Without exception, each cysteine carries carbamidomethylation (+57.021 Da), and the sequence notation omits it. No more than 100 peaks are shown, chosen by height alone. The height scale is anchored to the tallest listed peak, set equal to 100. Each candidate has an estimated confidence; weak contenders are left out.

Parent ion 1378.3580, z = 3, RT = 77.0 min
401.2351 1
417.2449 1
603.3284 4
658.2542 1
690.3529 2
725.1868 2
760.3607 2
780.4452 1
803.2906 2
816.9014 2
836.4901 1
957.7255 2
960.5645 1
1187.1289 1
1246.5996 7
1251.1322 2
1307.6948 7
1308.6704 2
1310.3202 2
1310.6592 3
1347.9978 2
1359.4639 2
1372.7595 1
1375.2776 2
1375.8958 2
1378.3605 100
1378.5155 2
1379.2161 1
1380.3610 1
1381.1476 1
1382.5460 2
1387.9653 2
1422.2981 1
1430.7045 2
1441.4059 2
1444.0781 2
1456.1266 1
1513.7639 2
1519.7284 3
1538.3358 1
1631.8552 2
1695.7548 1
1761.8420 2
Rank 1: DTPLTEETITEAIVKPAANYTIELPASEACTLSWELR (confidence 0.60)
Observed mass: 4132.052 Da
Peak identities: 417.2449: y3, 603.3284: y4, 690.3529: y5, 760.3607: y13(2+), 816.9014: y14(2+), 1246.5996: y22(2+), 1251.1322: b23(2+), 1307.6948: b24(2+), 1378.3605: parent(3+), 1513.7639: b14, 1519.7284: y13, 1761.8420: y15

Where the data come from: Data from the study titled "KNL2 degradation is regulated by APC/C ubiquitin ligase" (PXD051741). Species sampled: Arabidopsis thaliana. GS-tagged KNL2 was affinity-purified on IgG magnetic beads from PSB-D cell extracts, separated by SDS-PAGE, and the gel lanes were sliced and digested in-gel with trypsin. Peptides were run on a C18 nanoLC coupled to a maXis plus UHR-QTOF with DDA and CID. Sample conditions: extract: IgG bead affinity purification, in-gel tryptic digest. The proteins were cleaved with trypsin. Instrument | maXis.